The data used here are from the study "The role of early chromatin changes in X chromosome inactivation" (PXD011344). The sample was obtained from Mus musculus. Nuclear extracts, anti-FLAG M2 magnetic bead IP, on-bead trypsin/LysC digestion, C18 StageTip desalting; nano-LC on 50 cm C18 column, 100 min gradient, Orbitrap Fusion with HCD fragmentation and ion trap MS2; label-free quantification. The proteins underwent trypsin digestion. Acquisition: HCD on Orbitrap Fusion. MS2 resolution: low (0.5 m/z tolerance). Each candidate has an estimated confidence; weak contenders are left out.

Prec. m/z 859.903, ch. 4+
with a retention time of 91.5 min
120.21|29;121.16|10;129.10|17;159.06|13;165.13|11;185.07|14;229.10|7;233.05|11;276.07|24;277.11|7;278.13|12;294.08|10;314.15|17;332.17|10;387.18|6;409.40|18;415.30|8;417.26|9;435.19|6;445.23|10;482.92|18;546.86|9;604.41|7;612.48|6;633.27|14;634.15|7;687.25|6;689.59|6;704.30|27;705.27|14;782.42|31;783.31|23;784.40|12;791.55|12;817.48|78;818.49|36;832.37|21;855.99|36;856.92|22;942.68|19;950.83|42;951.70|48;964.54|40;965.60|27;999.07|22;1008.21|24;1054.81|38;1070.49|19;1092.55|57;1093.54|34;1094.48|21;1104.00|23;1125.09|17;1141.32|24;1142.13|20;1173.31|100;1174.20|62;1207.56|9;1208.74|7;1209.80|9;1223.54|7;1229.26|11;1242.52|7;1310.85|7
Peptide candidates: {"FRCPEALFQPSFLGM[+15.9949]ESCGIHETTFNSIMK": "60%", "FRCPEALFQPSFLGMESCGIHETTFNSIM[+15.9949]K": "30%"}
Ions assigned under the best match: Imm-F at 120.21, y1-H2O at 129.10, a2 at 276.07, y2 at 278.13, b7 2+ at 409.40, b8 2+ at 482.92, b9 2+ at 546.86, y10 2+ at 604.41, b5 at 633.27, b5 13C at 634.15, b6-NH3 at 687.25, y12 2+ at 689.59, b6 at 704.30, b6 13C at 705.27, y21 3+ at 782.42, b7 at 817.48, b7 13C at 818.49, y17 2+ at 950.83, b8 at 964.54, b8 13C at 965.60, y9 at 1070.49, b9 at 1092.55, b9 13C at 1093.54, y21 2+ at 1173.31, y10 at 1207.56, y10 13C at 1208.74, y23 2+ at 1310.85